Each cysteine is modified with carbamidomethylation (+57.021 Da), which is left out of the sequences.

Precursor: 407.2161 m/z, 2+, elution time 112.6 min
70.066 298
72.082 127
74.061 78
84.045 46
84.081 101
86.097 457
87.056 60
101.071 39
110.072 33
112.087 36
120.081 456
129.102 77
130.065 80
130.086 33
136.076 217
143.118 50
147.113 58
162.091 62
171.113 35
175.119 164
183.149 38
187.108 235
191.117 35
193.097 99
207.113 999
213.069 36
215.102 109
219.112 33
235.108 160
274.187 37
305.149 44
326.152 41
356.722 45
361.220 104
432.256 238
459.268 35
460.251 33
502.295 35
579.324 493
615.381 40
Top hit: SFFASVR - very strong
PTMs: none
Molecular formula: C38H56N10O10
Calculated mass: 812.4181 Da
Error: -0.5 ppm
Share of listed intensity explained: 58%
Neutral mass: 812.418 Da
Order taken from the database: S1-F2
Ion assignments:
72.082  immonium V
112.087  immonium R-NH3
120.081  immonium F
175.119  y1
187.108  internal-SV
191.117  internal-FA-CO
207.113  a2
219.112  internal-FA
235.108  b2
274.187  y2
361.220  y3
432.256  y4
579.324  y5

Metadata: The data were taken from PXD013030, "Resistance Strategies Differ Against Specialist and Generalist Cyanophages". Experimental condition: organism: Synechococcus; treatment: cyanophage infection. Digest: trypsin. Instrument: Q Exactive; fragmentation: HCD.